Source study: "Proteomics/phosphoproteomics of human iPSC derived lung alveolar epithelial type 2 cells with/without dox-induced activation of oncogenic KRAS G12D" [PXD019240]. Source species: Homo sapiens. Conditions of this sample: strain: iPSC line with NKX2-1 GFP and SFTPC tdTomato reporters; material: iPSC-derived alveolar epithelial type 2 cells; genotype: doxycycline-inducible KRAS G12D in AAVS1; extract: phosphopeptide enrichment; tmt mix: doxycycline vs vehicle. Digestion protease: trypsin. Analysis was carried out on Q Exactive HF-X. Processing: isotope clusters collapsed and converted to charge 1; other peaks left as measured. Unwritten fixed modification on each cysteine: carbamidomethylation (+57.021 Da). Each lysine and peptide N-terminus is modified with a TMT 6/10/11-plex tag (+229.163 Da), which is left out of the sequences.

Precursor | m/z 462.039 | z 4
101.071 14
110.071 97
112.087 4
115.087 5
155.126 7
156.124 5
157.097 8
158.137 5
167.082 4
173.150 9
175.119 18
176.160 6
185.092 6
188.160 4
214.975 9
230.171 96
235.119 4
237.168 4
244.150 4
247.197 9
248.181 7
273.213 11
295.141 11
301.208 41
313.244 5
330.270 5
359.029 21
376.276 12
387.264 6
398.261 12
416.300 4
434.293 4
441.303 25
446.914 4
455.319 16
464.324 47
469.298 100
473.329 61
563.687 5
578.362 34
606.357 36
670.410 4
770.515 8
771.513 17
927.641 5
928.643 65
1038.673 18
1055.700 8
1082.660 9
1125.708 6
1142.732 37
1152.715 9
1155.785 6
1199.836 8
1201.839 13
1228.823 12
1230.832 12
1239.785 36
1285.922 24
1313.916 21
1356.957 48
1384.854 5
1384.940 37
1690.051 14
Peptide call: APAHPSQPKPK (confident, 99%)
Theoretical neutral mass: 1844.1241 Da | Explained intensity: 61% | Bond coverage: 9 of 10 | Protein: Proline-rich protein 36 (PRR36, Q9H6K5) | Protein positions: 265-275 | Protein's organism: Homo sapiens | Precursor neutral mass: 1844.127 Da
Fragment ions: 101.071 = immonium Q, 110.071 = immonium H, 157.097 = internal PS-CO, 167.082 = internal PS-H2O, 185.092 = internal PS, 230.171 = tag ion, 235.119 = internal HP, 237.168 = y2(2+), 273.213 = a1, 301.208 = b1, 376.276 = y1, 398.261 = b2, 441.303 = a3, 455.319 = y2-H2O, 464.324 = y4(2+), 469.298 = b3, 473.329 = y2, 578.362 = a4, 606.357 = b4, 670.410 = internal SQPK, 927.641 = y4, 1038.673 = y5-NH3, 1055.700 = y5, 1125.708 = y6-NH3, 1142.732 = y6, 1239.785 = y7